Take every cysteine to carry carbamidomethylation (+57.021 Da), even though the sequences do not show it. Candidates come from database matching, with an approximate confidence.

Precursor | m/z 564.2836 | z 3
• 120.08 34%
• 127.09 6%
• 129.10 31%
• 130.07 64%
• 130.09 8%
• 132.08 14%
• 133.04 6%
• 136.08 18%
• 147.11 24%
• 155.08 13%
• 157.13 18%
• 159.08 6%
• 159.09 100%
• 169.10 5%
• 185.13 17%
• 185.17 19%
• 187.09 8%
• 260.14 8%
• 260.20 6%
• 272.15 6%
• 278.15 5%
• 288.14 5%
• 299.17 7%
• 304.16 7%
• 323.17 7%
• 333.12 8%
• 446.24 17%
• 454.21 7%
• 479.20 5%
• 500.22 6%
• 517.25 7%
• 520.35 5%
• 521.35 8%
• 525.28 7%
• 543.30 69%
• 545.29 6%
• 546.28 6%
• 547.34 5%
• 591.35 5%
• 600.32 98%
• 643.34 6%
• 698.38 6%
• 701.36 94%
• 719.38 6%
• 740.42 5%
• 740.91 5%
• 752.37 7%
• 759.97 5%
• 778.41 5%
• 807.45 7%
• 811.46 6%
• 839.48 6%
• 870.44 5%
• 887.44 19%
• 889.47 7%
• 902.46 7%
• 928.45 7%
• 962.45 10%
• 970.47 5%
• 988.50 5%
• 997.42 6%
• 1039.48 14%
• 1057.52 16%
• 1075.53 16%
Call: IANSMVSTWTGPPAMK, probability 99%
Formula: C74H119N19O22S2
Theoretical neutral mass: 1689.8218 Da
Species: Homo sapiens
Precursor neutral mass: 1689.829 Da
Order not fixed by the main ion series: I1-A2, S4-M5, P13-A14
Fragment assignments: 147.11 is y1 | 278.15 is y2 | 446.24 is y4 | 543.30 is y5 | 272.15 is y5++ | 600.32 is y6 | 701.36 is y7 | 887.44 is y8 | 988.50 is y9 | 1075.53 is y10 | 185.13 is b2 | 299.17 is b3 | 517.25 is b5 | 129.10 is y1-H2O | 130.09 is y1-NH3 | 260.14 is y2-H2O | 1057.52 is y10-H2O | 500.22 is b5-NH3 | 157.13 is a2 | 127.09 is internal GP-CO | 155.08 is internal GP | 159.08 is internal TG | 169.10 is internal PA | 288.14 is internal TW | 323.17 is internal GPPA | 333.12 is internal NSM | 159.09 is imm. W

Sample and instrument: The biological source of the sample is Homo sapiens. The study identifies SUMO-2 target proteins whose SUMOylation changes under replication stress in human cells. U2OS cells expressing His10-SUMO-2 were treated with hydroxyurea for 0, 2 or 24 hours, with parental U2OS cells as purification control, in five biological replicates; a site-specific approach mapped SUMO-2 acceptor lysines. Recorded for this sample: strain: U2OS; treatment: hydroxyurea; time: 2 h; extract: His10-SUMO-2 conjugate purification (denaturing). The digesting enzyme was trypsin. Which fragmentation method? HCD.